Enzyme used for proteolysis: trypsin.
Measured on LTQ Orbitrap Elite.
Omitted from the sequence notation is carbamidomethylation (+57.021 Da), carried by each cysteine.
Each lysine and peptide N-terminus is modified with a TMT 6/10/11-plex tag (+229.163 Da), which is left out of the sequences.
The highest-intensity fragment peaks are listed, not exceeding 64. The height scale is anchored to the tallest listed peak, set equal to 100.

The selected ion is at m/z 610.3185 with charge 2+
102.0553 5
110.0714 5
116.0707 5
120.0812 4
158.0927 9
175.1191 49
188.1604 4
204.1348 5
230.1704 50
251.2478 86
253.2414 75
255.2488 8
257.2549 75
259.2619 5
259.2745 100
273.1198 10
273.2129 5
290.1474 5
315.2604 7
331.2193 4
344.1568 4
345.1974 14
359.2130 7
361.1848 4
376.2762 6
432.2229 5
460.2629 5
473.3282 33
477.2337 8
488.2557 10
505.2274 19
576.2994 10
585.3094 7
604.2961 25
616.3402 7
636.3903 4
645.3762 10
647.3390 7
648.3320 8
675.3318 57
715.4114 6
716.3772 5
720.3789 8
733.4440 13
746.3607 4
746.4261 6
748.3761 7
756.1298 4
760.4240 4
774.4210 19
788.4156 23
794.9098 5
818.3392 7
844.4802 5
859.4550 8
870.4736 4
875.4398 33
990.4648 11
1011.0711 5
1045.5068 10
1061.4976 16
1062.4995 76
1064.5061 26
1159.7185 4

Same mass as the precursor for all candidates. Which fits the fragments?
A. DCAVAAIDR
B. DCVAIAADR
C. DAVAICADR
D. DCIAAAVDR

Answer: B

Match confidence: 99%
Annotation:
| m/z | ion |
|---|---|
| 158.0927 | y1-NH3 |
| 175.1191 | y1 |
| 230.1704 | whole tag |
| 273.1198 | y2-NH3 |
| 290.1474 | y2 |
| 344.1568 | y3-NH3 |
| 345.1974 | b1 |
| 361.1848 | y3 |
| 432.2229 | y4 |
| 477.2337 | a2 |
| 505.2274 | b2 |
| 576.2994 | a3 |
| 604.2961 | b3 |
| 616.3402 | y6 |
| 647.3390 | a4 |
| 675.3318 | b4 |
| 715.4114 | y7 |
| 760.4240 | a5 |
| 788.4156 | b5 |
| 859.4550 | b6 |
| 875.4398 | y8 |
| 1045.5068 | b8 |